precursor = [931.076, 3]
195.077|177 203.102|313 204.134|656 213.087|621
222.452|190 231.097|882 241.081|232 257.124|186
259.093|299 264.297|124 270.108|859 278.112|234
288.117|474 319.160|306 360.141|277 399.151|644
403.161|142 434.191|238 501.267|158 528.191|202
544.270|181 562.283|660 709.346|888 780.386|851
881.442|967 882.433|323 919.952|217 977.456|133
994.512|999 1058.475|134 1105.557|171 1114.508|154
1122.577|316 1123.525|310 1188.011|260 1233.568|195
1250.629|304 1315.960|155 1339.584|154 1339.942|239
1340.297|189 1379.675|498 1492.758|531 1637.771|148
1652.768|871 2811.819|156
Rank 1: GETEEEYN[+0.9840]WC[+57.0215]LEQQLTAFKDDGK (confidence 0.50); or GETEEEYNWC[+57.0215]LEQQLTAFKDDGK isolated at M+1 (confidence 0.45)
Deamidation and a 13C precursor both add about 1 Da.
Taxon: Verticillium dahliae
Measured neutral mass: 2790.206 Da
Fragment ions, assuming the first: y9 at 994.51 | y8 at 881.44 | y6 at 709.35 | int. ET at 231.10 | y14 at 1652.77 | b3-18 at 270.11 | y7 at 780.39 | y5 at 562.28 | y2 at 204.13 | b4-18 at 399.15 | int. ET-18 at 213.09 | y13 at 1492.76 | y12 at 1379.68 | b3 at 288.12 | y10 at 1122.58 | int. ET-28 at 203.10 | y18^2 at 1123.53 | y3 at 319.16 | y11 at 1250.63 | int. EE at 259.09 | int. ETE at 360.14 | y19^2 at 1188.01 | y4 at 434.19 | int. EE-18 at 241.08 | y15^2 at 919.95 | b5-18 at 528.19 | int. QQ at 257.12 | y5-18 at 544.27 | y10-17 at 1105.56 | y18-18^2 at 1114.51 | int. C[+57.0215]LE at 403.16 | y16^2 at 977.46

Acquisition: This one is from Verticillium dahliae JR2. Sample details: strain: JR2; material: mycelium; medium: potato dextrose medium; time: 72 h growth; extract: GFP-Trap affinity pull-down. Digestion protease: trypsin. Acquisition instrument: Q Exactive HF. Fragments with a clear isotope pattern were recalculated as singly charged ions.